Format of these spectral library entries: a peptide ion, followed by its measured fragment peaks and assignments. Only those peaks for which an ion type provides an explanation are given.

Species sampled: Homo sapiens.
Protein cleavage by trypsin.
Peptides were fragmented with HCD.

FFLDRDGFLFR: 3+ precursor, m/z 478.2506
112.087 [1] = Imm-R-NH3 | 120.081 [100] = Imm-F | 158.092 [2] = y1-NH3 | 175.119 [12] = y1 | 267.149 [11] = a2 | 295.144 [2] = b2 | 305.160 [2] = y2-NH3 | 455.744 [9] = y7++ | 513.258 [4] = y8++ | 569.802 [23] = y9++ |
639.355 [4] = y5 | 643.337 [10] = y10++ | 754.382 [2] = y6 | 1008.488 [2] = y8-NH3
Confidence in the match: high, 90%
Next best: FFIDRDGFLFR (very low, 10%)